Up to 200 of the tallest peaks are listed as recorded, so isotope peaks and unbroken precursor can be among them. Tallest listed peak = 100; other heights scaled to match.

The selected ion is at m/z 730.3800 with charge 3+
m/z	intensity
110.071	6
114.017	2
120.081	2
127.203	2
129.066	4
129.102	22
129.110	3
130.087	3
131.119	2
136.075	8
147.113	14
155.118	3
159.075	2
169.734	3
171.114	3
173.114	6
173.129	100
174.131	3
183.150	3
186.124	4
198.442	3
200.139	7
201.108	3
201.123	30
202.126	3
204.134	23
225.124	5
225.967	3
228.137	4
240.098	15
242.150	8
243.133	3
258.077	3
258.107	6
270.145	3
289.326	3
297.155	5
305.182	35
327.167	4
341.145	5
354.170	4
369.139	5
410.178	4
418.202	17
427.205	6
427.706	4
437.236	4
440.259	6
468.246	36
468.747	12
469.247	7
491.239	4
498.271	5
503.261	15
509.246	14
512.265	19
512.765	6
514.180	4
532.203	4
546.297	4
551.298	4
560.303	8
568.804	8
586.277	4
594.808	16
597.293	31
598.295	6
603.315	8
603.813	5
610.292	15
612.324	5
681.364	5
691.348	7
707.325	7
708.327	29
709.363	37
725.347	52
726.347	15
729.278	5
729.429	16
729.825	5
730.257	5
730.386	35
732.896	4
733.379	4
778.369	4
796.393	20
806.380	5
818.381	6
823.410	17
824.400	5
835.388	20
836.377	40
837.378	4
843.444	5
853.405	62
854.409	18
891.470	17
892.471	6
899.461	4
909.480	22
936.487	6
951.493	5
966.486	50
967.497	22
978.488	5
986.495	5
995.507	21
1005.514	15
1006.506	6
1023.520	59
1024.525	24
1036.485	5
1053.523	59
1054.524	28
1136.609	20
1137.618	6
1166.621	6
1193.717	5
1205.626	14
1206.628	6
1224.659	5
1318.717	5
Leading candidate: SLGSQHVSLNLSLQQEYTGK
Confidence: 0.98
Could also be: n/a
Chemical formula: C94H153N27O33 | Precursor mass error: +2.6 ppm | Intensity explained: 77% | Backbone bonds with an ion: 15 of 19 | Organism: Homo sapiens | Order not shown by the fragments: S1-L2, G3-H6
Interpreted peaks:
ion	m/z
a2	173.129
y7	853.405
y9	1053.523
b10	1023.520
y6	725.347
y8	966.486
y7-NH3	836.377
b7	709.363
y4	468.246
y3	305.182
y5	597.293
b2	201.123
y6-NH3	708.327
y9 13C	1054.524
b10 13C	1024.525
y2	204.134
y8 13C	967.497
b9	909.480
y1-H2O	129.102
y7-H2O	835.388
b11	1136.609
b8	796.393
b10++	512.265
y7 13C	854.409
b9-H2O	891.470
y7-H2O++	418.202
QE-H2O internal	240.098
b10-H2O++	503.261
b10-H2O	1005.514
y6 13C	726.347
b6	610.292
b12-H2O	1205.626
y1	147.113
b12-H2O++	603.315
LQ internal	242.150
Y immonium	136.075
b11++	568.804
y4 13C	469.247
b7-H2O	691.348
LN-CO internal	200.139
y7++	427.205
y5 13C	598.295
H immonium	110.071
b12-H2O 13C	1206.628
b10++ 13C	512.765
QE internal	258.107
b9-H2O 13C	892.471
b11 13C	1137.618
y18-NH3++	986.495
a7	681.364
y9-NH3	1036.485
b13-H2O	1318.717
b12-H2O++ 13C	603.813
b12++	612.324
b4-H2O	327.167
b14++	732.896
y7-NH3 13C	837.378
y7++ 13C	427.706
y2-H2O	186.124
y6-H2O++	354.170
GSQH internal	410.178
LN internal	228.137
y1-NH3	130.087
b2 13C	202.126
a2 13C	174.131
LG internal	171.114
TG internal	159.075

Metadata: Organism of origin: Homo sapiens. Fragmentation = HCD.